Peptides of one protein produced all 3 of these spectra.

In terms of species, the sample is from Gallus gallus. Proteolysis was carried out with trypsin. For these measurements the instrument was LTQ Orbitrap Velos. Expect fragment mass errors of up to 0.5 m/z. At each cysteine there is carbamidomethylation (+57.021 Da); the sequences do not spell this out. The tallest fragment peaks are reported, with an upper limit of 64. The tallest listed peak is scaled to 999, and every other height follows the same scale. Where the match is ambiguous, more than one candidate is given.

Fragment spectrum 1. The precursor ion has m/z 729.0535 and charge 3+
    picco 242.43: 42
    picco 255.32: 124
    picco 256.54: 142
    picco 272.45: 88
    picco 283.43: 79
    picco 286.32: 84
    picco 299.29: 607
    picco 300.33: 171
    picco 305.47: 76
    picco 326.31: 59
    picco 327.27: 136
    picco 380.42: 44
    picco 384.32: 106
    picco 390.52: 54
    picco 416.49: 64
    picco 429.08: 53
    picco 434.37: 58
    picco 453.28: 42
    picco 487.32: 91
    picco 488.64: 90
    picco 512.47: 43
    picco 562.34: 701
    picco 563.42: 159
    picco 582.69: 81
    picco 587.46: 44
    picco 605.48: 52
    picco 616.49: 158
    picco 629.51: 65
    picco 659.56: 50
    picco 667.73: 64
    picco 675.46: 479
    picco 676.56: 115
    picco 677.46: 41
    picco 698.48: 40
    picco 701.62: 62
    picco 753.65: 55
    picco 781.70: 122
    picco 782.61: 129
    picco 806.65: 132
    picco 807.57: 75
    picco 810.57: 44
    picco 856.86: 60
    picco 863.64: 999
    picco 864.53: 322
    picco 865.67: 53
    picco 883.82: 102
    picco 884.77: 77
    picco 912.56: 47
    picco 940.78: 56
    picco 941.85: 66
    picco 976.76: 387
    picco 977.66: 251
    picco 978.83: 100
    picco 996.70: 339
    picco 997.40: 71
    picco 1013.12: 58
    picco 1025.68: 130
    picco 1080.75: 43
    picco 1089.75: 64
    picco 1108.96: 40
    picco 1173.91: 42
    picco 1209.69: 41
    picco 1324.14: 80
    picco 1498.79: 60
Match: YYGLRKEWLIGMLGAESAK
Match confidence: almost certain
Runners-up: nothing close
Ions assigned:
y3: 305.47
y4: 434.37
y6: 562.34
y7: 675.46
y8: 806.65
y9: 863.64
y10: 976.76
y11: 1089.75
b2: 327.27
b3: 384.32
b6: 781.70
b9: 1209.69
b9^2+: 605.48
y4-18: 416.49
y5-18: 487.32
y12-18^2+: 629.51
a2: 299.29
a6: 753.65
y10^2+ or y5-17: 488.64
y6 iso1: 563.42
y7 iso1: 676.56
y8 iso1: 807.57
y9 iso1: 864.53
y10 iso1: 977.66

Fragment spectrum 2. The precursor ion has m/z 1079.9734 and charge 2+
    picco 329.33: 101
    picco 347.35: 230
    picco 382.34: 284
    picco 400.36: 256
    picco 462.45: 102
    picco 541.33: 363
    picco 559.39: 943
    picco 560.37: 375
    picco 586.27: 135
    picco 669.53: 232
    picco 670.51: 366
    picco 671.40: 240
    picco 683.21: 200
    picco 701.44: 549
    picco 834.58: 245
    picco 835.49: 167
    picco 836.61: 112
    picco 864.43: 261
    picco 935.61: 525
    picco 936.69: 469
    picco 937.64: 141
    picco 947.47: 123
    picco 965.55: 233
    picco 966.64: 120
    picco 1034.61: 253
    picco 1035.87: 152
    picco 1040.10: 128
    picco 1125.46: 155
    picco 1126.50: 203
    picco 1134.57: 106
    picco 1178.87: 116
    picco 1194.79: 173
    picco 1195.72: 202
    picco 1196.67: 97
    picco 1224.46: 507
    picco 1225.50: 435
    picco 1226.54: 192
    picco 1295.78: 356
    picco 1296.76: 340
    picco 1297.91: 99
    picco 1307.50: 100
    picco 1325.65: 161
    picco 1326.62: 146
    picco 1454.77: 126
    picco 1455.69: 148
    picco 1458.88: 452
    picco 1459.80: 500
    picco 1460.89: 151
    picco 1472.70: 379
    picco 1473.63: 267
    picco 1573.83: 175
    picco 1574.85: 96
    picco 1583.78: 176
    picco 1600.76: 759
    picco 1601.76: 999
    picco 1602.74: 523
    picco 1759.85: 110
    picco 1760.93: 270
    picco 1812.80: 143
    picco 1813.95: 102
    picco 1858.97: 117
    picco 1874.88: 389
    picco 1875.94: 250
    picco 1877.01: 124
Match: HFDGEDYTCVTFQPDLSK
Match confidence: almost certain
Runners-up: nothing close
Ions assigned:
y3: 347.35
y4: 462.45
y5: 559.39
y7: 834.58
y8: 935.61
y9: 1034.61
y10: 1194.79
y11: 1295.78
y12: 1458.88
y13: 1573.83
y15: 1759.85
y16: 1874.88
b3: 400.36
b5: 586.27
b6: 701.44
b7: 864.43
b8: 965.55
b9: 1125.46
b10: 1224.46
b11: 1325.65
b12: 1472.70
b13: 1600.76
b15: 1812.80
y3-18: 329.33
y6-18: 669.53
b3-18: 382.34
b6-18: 683.21
b8-18: 947.47
b12-18: 1454.77
b13-17: 1583.78
y5 iso1: 560.37
y7 iso1: 835.49
b8 iso1: 966.64
b10 iso1: 1225.50
y11 iso1: 1296.76
b11 iso1: 1326.62
y12 iso1: 1459.80
b12 iso1: 1473.63
y13 iso1: 1574.85
b15 iso1: 1813.95
y16 iso1: 1875.94

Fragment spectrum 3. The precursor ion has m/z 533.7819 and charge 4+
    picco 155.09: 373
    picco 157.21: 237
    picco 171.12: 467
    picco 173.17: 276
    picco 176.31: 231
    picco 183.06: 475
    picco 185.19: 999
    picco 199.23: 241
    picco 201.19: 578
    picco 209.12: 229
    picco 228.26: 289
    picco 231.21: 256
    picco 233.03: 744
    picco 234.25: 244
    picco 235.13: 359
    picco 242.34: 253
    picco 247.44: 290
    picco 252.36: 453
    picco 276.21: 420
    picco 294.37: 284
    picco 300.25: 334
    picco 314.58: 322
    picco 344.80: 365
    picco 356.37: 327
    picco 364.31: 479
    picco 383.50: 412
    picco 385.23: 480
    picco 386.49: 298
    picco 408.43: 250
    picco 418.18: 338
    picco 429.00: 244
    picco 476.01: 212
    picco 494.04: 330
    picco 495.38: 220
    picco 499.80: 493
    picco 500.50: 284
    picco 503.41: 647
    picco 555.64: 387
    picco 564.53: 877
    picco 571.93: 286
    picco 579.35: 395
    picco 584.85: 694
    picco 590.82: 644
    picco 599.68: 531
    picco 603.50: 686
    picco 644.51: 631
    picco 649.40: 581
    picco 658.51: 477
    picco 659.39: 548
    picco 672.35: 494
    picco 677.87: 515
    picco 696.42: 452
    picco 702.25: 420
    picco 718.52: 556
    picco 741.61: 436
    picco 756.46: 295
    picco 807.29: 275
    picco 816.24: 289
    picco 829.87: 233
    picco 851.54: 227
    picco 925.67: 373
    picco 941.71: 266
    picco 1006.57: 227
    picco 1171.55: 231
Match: M[Oxidation]SEEKLAEAEAVGLHKVFK
Match confidence: almost certain
Runners-up: nothing close
Ions assigned:
y2: 294.37
y5: 658.51
y6^2+: 386.49
y9^2+: 499.80
y10^2+: 564.53
y11^2+: 599.68
y14^2+: 756.46
b2: 235.13
b3: 364.31
b11^2+: 603.50
y2-18: 276.21
b9^2+ or y4-18: 503.41

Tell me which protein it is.
DNA topoisomerase 2-alpha (TOP2A, O42130).